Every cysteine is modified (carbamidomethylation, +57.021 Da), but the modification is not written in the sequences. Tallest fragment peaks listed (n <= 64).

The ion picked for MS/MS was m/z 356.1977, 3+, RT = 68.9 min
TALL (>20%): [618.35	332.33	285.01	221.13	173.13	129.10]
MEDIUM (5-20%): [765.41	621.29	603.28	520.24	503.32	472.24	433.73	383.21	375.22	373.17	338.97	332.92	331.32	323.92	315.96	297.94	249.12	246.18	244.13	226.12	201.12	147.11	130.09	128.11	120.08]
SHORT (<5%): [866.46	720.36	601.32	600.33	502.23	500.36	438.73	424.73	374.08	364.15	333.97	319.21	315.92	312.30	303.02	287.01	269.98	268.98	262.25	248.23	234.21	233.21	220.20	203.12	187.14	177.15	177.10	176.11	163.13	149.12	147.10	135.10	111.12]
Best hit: SLTFDKEVK - 99%
Chemical formula: C48H79N11O16 | Protein: Natural cytotoxicity triggering receptor 3 ligand 1 (NCR3LG1, Q68D85) | Protein's organism: Homo sapiens | Observed mass: 1065.571 Da
Fragment assignments:
147.11 → y1
246.18 → y2
375.22 → y3
503.32 → y4
618.35 → y5
765.41 → y6
383.21 → y6^2
866.46 → y7
433.73 → y7^2
201.12 → b2
129.10 → y1-H2O
130.09 → y1-NH3
600.33 → y5-H2O
601.32 → y5-NH3
424.73 → y7-H2O^2
173.13 → a2
221.13 → internal TF-CO
244.13 → internal DK
249.12 → internal TF
364.15 → internal TFD
373.17 → internal DKE
472.24 → internal DKEV
520.24 → internal FDKE
120.08 → F immonium

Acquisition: The sample comes from Homo sapiens. Digestion of the proteins employed trypsin. Peptide fragmentation: HCD.